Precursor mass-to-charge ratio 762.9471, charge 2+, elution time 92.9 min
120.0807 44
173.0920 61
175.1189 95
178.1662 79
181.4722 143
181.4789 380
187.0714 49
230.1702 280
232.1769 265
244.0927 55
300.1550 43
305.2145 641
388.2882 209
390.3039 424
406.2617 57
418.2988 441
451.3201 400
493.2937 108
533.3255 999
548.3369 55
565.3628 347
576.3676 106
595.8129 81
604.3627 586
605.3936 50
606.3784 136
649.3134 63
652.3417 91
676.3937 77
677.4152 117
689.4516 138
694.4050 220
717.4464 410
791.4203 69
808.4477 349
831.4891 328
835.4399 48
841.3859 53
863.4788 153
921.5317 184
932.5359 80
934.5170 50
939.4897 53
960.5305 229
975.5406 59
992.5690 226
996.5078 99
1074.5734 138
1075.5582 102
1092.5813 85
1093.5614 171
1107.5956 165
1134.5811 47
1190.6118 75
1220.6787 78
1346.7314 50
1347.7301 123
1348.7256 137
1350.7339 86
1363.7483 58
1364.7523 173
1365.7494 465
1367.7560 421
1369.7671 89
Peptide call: [TMTpro]-IDALNENK[TMTpro] (prob. 0.99)
Modifications: a TMTpro tag on the N-terminus and a TMTpro tag on K8; Theoretical neutral mass: 1523.8805 Da; Error: -0.5 ppm; Bond coverage: 7 of 7; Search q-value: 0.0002; Order not shown by the fragments: none
Fragment assignments: 451.3201 (y1), 565.3628 (y2), 694.4050 (y3), 808.4477 (y4), 921.5317 (y5), 992.5690 (y6), 1107.5956 (y7), 418.2988 (b1), 533.3255 (b2), 604.3627 (b3), 717.4464 (b4), 831.4891 (b5), 960.5305 (b6), 1074.5734 (b7), 548.3369 (y2-NH3), 676.3937 (y3-H2O), 791.4203 (y4-NH3), 975.5406 (y6-NH3), 390.3039 (a1), 576.3676 (a3), 689.4516 (a4), 932.5359 (a6), 187.0714 (internal-DA), 244.0927 (internal-NE), 300.1550 (internal-DAL), 305.2145 (tag ion)

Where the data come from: Organisms in this study: Homo sapiens and Mus musculus. Cleaved with trypsin. Run on Orbitrap Eclipse, fragmented with HCD.